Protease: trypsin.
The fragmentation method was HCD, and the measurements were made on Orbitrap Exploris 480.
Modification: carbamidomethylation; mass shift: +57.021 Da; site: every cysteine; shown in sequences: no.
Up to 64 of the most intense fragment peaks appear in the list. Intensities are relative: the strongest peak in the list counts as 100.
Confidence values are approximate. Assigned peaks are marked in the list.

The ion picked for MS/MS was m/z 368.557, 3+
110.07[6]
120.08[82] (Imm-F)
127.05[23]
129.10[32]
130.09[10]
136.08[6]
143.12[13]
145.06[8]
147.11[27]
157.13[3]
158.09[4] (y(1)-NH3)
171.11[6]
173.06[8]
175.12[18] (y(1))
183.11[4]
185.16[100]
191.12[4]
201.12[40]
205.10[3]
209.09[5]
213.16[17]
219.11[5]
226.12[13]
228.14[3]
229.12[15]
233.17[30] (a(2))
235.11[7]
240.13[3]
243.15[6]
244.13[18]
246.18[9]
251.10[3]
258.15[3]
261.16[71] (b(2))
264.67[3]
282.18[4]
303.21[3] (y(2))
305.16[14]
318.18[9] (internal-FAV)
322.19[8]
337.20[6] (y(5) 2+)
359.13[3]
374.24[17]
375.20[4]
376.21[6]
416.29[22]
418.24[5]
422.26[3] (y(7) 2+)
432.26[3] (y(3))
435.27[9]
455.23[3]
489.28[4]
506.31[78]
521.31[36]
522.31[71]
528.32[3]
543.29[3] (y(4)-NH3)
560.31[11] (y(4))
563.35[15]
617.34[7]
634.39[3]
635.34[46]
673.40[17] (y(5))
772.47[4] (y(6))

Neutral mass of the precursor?
A neutral mass of 1102.649 Da follows from (m/z − 1.00728) × 3.

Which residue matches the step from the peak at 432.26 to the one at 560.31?
The gap amounts to 128.05; the matching residue is glutamine (Q) at residue mass 128.06.

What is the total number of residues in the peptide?
It contains 9 residues.

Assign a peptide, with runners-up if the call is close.
LFAVIQEKR
Estimated probability: 0.99